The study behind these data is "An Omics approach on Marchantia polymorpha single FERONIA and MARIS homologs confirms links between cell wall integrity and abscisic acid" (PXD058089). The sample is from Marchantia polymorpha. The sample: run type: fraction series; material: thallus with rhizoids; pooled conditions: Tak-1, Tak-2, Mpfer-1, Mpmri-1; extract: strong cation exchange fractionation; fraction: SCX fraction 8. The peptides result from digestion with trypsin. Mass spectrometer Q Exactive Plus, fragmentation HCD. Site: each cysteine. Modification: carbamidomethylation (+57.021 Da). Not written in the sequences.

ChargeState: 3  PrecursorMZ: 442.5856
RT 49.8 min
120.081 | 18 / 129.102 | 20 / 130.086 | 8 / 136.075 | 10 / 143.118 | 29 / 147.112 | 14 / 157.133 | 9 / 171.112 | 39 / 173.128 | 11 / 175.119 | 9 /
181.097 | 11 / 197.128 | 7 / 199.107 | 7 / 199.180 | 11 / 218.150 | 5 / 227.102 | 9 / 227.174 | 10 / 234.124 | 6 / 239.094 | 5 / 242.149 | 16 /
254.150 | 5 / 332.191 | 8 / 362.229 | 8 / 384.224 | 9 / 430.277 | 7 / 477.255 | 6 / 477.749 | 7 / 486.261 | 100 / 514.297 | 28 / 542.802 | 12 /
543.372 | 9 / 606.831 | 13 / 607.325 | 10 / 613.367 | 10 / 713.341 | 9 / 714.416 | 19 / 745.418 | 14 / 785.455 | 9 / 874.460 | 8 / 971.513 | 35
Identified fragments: y_1 +K at 147.112, y_3 +AN at 332.191, y_7 at 745.418, y_8 +E at 874.460, y_9 +P at 971.513, y_9²⁺ at 486.261, y_10²⁺ +L at 542.802, y_12²⁺ +GA at 606.831, b_2 +LG at 171.112, b_3 +A at 242.149, y_1-H2O at 129.102, y_1-NH3 at 130.086, y_9-H2O²⁺ at 477.255, y_9-NH3²⁺ at 477.749, a_2 at 143.118, internal-PE-CO at 199.107, internal-PE at 227.102
Call: LGALPEGLKDANK, probability 99%
Modified residues: none
Chemical formula: C58H100N16O19
Precursor mass error: -0.1 ppm
Explained intensity: 59%
Cleavages seen: 8 of 12
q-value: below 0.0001
From protein: STI1 domain-containing protein (AXG93_2953s1090, A0A176WLB3)
Location: 585-597